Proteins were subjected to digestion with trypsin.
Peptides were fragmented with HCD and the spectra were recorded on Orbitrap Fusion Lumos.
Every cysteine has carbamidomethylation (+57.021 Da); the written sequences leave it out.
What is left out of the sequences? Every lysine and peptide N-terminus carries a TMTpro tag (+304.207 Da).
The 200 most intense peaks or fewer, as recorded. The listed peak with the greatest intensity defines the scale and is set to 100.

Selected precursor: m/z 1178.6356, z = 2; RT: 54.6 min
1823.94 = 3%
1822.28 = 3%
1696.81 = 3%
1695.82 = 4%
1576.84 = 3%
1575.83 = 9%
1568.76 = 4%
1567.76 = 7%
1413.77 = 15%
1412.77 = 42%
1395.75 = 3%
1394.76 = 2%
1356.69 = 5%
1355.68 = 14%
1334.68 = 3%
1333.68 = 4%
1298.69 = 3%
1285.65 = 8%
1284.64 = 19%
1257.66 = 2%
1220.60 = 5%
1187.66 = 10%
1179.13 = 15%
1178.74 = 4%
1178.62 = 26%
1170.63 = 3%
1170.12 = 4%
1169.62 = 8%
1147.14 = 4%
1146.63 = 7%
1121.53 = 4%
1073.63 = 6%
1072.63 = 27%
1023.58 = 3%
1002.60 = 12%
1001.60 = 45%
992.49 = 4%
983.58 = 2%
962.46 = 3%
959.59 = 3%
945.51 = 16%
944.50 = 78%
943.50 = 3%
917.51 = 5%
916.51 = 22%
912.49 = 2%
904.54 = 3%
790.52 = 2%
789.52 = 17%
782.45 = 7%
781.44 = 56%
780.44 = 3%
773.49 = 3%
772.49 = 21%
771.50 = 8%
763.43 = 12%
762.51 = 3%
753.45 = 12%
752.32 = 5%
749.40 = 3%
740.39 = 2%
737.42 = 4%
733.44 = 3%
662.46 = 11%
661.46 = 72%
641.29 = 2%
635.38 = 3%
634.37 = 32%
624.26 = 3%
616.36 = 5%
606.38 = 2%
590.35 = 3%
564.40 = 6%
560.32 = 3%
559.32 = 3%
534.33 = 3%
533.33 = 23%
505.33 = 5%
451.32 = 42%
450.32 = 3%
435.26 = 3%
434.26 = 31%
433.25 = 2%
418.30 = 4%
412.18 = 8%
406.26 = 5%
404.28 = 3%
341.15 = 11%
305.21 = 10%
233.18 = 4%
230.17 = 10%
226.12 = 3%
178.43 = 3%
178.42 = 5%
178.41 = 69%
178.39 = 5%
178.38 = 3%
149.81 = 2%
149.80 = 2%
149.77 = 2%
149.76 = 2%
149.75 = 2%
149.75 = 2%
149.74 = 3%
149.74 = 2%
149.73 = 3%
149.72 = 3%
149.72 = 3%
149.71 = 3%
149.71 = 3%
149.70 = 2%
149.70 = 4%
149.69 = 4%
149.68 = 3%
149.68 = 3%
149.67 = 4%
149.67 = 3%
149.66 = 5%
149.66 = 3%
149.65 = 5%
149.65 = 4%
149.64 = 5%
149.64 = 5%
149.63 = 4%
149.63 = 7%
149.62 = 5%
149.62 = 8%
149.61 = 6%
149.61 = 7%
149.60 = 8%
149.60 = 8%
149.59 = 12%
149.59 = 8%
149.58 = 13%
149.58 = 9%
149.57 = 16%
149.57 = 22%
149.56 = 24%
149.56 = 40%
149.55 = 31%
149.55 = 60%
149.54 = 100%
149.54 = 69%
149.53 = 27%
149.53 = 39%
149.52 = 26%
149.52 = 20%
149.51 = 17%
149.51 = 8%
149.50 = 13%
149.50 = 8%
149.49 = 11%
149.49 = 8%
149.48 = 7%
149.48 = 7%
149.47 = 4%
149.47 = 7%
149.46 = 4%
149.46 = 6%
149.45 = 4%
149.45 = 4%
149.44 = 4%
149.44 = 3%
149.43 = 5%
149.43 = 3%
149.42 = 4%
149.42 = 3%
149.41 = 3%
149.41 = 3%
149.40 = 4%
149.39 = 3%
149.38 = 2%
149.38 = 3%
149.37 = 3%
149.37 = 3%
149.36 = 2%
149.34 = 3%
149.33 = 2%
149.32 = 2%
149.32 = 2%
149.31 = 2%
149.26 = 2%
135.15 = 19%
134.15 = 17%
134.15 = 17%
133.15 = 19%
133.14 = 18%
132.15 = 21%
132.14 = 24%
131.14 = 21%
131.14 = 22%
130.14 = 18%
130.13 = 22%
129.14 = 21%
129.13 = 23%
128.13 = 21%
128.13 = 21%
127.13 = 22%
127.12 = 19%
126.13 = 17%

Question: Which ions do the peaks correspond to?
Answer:
* 451.32 = y1
* 564.40 = y2
* 661.46 = y3
* 789.52 = y4
* 904.54 = y5
* 1001.60 = y6
* 1072.63 = y7
* 1187.66 = y8
* 1412.77 = y10
* 1575.83 = y11
* 1823.94 = y13
* 434.26 = b1
* 533.33 = b2
* 634.37 = b3
* 781.44 = b4
* 944.50 = b5
* 1169.62 = b7
* 1284.64 = b8
* 1355.68 = b9
* 1567.76 = b11
* 1695.82 = b12
* 771.50 = y4-H2O
* 772.49 = y4-NH3
* 983.58 = y6-H2O
* 1298.69 = y9-NH3
* 1394.76 = y10-H2O
* 1395.75 = y10-NH3
* 616.36 = b3-H2O
* 763.43 = b4-H2O
* 406.26 = a1
* 505.33 = a2
* 606.38 = a3
* 753.45 = a4
* 916.51 = a5
* 341.15 = internal PQD
* 412.18 = internal PQDA
* 624.26 = internal PQDAPD
* 305.21 = cleaved tag
* 126.13 = reporter
* 127.12 = reporter
* 127.13 = reporter
* 128.13 = reporter
* 128.13 = reporter
* 129.13 = reporter
* 129.14 = reporter
* 130.13 = reporter
* 130.14 = reporter
* 131.14 = reporter
* 131.14 = reporter
* 132.14 = reporter
* 132.15 = reporter
* 133.14 = reporter
* 133.15 = reporter
* 134.15 = reporter
* 134.15 = reporter
* 135.15 = reporter
* 435.26 = b1 M+1
* 534.33 = b2 M+1
* 635.38 = b3 M+1
* 662.46 = y3 M+1
* 773.49 = y4-NH3 M+1
* 782.45 = b4 M+1
* 790.52 = y4 M+1
* 917.51 = a5 M+1
* 945.51 = b5 M+1
* 1002.60 = y6 M+1
* 1073.63 = y7 M+1
* 1170.63 = b7 M+1
* 1285.65 = b8 M+1
* 1356.69 = b9 M+1
* 1413.77 = y10 M+1
* 1568.76 = b11 M+1
* 1576.84 = y11 M+1

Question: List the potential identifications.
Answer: EVTFYPQDAPDQPLK
Certainty: almost certain